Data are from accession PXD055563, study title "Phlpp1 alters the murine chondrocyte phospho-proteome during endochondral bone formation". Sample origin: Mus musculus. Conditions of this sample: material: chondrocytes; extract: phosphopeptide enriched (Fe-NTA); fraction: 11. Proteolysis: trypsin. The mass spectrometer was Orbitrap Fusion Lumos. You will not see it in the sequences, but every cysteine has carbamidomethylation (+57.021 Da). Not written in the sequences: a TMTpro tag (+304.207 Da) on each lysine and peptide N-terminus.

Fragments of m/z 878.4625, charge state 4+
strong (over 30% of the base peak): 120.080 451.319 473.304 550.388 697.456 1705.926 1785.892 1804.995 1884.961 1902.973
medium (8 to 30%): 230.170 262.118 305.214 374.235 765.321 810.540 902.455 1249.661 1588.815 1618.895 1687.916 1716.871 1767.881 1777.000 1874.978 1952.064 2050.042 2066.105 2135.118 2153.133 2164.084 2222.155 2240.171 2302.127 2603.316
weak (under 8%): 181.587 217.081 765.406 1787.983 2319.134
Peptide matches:
  S[Phospho]VPNTPLRPNQQSVFNSSFSELFVK (confidence 60%)
  SVPNT[Phospho]PLRPNQQSVFNSSFSELFVK (confidence 40%)
Species: Mus musculus; Precursor neutral mass: 3509.821 Da
Peak annotations (top candidate):
451.319	y1
550.388	y2
697.456	y3
810.540	y4
1249.661	b8
1588.815	b11
1716.871	b12
902.455	b13 2+
1902.973	b14
2050.042	b15
2164.084	b16
473.304	b2-H3PO4
1618.895	b12-H3PO4
1705.926	b13-H3PO4
1785.892	b13-H2O
1804.995	b14-H3PO4
1884.961	b14-H2O
1952.064	b15-H3PO4
2066.105	b16-H3PO4
2153.133	b17-H3PO4
2240.171	b18-H3PO4
2603.316	b21-H3PO4
1874.978	a14
217.081	SE internal
262.118	FN internal
120.080	immonium F
305.214	cleaved tag